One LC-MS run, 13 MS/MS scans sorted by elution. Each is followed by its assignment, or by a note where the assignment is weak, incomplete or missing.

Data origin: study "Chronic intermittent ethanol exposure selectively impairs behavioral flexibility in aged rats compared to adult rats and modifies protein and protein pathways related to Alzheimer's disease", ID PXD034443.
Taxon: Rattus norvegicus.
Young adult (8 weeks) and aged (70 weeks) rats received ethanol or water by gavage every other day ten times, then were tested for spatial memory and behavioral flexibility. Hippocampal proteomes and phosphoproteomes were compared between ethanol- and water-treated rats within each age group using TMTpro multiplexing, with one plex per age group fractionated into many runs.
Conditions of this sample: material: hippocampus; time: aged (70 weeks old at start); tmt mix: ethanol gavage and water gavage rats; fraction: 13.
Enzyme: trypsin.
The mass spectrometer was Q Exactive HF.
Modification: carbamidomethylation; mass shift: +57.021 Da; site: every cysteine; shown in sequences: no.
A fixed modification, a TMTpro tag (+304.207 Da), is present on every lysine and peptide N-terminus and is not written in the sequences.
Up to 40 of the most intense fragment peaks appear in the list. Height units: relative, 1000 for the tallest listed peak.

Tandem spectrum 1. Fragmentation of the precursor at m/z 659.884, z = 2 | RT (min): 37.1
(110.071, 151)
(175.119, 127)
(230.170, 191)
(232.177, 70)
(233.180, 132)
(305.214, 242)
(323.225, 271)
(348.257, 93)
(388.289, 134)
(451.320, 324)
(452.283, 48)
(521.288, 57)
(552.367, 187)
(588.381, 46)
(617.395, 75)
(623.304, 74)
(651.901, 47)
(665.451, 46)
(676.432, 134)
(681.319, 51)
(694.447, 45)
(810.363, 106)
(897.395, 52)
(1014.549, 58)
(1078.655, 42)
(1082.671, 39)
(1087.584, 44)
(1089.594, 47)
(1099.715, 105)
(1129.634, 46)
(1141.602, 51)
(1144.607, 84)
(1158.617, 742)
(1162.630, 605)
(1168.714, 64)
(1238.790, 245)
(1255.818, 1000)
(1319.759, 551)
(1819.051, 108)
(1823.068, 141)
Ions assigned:
  305.214 intact tag
  451.320 y1+
  452.283 b1+
Matches:
  FSTGGGGK - very low
Another precursor seems to contribute: SECESQECITK [z=3] - b2+ 521.288, y2+ 552.367, y3+ 665.451, b3+ 681.319, b4+ 810.363, b5+ 897.395

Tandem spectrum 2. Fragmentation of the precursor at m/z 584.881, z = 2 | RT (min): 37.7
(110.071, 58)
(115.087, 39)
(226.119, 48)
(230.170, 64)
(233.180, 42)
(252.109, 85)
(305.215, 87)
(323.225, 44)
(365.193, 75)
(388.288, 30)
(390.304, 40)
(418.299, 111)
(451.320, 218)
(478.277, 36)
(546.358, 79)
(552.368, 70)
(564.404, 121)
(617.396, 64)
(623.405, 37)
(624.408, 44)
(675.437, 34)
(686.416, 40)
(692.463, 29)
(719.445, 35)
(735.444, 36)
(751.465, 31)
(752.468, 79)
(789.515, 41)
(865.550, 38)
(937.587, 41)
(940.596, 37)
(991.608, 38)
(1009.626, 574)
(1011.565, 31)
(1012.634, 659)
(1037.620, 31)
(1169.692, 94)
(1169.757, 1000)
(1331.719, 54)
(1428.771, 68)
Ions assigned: none made
Matches: no peptide assigned

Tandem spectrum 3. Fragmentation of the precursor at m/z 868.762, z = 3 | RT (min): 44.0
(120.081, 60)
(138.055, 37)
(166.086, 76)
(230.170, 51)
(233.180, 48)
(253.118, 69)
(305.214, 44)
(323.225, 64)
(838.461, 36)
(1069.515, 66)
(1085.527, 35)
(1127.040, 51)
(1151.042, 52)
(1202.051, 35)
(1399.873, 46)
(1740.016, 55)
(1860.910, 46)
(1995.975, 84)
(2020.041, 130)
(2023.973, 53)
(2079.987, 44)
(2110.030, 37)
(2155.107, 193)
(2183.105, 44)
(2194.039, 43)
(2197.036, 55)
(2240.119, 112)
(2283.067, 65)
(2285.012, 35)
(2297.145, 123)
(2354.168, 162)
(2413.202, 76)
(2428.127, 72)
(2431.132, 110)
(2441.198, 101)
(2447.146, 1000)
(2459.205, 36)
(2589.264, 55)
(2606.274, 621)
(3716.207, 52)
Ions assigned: none made
Matches: no peptide assigned

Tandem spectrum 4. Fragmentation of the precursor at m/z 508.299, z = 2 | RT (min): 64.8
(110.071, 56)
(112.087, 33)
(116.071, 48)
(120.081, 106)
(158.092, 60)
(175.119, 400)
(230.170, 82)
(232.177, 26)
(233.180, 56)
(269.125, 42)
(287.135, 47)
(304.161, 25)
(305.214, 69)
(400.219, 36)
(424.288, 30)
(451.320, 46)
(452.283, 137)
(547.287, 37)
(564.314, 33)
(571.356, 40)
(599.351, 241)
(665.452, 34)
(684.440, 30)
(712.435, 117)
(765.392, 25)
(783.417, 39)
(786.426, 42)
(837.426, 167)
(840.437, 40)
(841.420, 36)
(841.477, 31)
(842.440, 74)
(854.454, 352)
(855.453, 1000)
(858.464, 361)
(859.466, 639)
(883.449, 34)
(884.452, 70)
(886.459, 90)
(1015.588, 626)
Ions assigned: none made
Matches: no confident match

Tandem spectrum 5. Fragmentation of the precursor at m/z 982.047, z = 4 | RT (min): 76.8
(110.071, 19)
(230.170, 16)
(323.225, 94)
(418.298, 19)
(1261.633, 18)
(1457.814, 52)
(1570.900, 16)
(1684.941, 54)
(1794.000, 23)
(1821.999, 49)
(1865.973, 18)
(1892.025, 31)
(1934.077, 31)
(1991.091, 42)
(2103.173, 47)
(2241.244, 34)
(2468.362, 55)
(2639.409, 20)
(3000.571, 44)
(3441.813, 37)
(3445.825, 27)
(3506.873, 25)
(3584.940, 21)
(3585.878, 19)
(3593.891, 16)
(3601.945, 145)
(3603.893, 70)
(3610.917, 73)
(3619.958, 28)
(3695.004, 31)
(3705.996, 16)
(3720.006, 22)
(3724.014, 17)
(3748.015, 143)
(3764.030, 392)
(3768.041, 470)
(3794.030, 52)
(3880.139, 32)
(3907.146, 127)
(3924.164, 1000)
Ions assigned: none made
Matches: no reliable match

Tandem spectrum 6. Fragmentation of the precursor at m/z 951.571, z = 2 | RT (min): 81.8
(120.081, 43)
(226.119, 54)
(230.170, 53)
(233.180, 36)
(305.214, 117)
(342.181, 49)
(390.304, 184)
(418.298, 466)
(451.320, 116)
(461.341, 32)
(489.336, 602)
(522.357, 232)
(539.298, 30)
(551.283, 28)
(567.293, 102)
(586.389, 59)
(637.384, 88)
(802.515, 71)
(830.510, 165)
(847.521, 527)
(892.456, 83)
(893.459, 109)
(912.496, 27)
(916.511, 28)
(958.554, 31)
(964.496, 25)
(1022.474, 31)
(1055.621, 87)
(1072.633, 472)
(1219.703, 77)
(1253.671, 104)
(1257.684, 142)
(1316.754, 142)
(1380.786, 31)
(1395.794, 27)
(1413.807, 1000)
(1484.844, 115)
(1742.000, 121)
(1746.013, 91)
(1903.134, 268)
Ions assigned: none made
Matches: not identified

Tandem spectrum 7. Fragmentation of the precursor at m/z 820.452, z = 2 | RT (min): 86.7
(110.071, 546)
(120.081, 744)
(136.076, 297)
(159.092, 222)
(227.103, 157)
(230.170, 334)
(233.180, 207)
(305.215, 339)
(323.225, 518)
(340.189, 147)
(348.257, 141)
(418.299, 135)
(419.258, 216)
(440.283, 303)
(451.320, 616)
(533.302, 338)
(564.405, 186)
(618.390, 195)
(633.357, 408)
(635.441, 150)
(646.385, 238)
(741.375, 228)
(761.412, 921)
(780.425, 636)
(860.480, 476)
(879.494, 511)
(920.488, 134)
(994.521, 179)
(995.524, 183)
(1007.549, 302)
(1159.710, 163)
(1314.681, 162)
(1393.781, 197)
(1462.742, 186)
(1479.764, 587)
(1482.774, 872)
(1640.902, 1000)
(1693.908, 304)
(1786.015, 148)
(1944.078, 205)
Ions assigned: none made
Matches: unknown

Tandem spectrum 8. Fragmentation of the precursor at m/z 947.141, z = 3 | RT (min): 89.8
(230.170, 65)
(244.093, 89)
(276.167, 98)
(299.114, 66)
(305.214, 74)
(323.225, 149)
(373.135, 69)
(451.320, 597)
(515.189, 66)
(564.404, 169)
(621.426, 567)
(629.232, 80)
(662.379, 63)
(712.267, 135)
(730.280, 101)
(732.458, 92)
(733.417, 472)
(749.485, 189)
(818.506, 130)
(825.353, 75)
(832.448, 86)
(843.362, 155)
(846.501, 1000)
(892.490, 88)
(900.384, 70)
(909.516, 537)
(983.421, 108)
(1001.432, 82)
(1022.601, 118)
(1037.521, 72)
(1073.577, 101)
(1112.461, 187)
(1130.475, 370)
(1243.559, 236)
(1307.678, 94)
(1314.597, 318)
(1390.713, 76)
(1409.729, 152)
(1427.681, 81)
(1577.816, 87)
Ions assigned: none made
Matches: none found

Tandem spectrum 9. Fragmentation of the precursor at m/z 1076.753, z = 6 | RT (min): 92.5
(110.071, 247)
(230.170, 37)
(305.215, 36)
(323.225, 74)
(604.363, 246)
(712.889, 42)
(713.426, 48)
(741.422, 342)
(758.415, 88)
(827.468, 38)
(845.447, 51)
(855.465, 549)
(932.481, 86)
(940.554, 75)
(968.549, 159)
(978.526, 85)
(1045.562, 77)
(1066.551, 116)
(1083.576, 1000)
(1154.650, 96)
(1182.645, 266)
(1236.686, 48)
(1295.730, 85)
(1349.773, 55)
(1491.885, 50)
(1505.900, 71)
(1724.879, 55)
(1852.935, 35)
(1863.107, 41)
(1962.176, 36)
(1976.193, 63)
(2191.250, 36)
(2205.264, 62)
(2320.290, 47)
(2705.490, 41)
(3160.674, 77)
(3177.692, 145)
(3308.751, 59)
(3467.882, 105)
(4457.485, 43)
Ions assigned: none made
Matches: unidentified

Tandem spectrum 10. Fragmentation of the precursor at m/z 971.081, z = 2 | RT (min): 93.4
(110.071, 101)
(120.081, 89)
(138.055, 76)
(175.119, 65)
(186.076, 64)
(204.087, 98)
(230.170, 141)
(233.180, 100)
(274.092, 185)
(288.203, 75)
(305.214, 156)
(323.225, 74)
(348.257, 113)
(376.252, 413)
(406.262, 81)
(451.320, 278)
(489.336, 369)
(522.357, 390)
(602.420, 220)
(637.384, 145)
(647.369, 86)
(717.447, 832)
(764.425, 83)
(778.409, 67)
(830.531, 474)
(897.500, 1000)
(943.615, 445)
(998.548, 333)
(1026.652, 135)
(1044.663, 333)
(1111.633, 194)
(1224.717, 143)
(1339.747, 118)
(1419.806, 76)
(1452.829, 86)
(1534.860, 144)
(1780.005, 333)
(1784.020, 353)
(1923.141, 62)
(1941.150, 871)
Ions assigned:
  305.214 intact tag
  348.257 a1+
  376.252 b1+
  451.320 y1+
  489.336 b2+
  602.420 b3+
  830.531 b5+
  943.615 b6+
  998.548 y6+
  1111.633 y7+
  1339.747 y9+
  1452.829 y10+
  1941.150 precursor+
Matches:
  ALLLDISDTMIK - low
  ALLLIDSDTMIK - very low
The order of two neighbouring residues is in doubt.

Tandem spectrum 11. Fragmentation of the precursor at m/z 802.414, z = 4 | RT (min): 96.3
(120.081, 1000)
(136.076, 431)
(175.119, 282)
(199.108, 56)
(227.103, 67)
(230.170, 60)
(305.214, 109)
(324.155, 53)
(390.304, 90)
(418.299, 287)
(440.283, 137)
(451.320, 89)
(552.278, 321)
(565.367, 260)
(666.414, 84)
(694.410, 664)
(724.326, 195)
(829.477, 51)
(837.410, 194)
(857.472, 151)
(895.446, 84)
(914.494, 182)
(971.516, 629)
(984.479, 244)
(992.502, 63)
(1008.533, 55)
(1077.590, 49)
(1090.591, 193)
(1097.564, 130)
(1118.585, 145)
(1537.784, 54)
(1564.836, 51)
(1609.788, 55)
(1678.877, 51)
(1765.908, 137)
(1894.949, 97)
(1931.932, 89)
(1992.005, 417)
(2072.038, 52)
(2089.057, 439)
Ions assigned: none made
Matches: none found

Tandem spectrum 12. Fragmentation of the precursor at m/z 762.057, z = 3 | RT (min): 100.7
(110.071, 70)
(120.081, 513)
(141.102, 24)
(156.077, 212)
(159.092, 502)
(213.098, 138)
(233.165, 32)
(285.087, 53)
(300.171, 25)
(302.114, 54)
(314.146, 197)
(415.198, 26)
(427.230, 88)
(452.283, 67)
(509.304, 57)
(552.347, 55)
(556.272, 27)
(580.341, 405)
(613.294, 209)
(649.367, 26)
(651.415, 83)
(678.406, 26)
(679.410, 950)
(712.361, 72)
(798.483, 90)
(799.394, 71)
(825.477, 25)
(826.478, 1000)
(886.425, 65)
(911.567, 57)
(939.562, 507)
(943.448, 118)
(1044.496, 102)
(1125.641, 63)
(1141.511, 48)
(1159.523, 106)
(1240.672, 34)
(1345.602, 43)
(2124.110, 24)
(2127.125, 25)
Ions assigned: none made
Matches: no reliable match

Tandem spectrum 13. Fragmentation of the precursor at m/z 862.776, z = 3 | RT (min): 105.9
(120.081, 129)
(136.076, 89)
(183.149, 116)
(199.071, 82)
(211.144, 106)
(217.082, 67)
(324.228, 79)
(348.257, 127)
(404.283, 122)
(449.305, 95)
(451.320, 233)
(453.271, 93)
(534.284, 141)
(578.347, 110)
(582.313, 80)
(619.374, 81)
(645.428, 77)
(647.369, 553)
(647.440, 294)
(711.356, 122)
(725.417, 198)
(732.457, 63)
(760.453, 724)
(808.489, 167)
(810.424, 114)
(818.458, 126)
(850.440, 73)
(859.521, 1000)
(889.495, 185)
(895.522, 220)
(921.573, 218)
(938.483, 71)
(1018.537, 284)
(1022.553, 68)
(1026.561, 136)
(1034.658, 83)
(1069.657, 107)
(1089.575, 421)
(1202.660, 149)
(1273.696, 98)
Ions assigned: none made
Matches: none found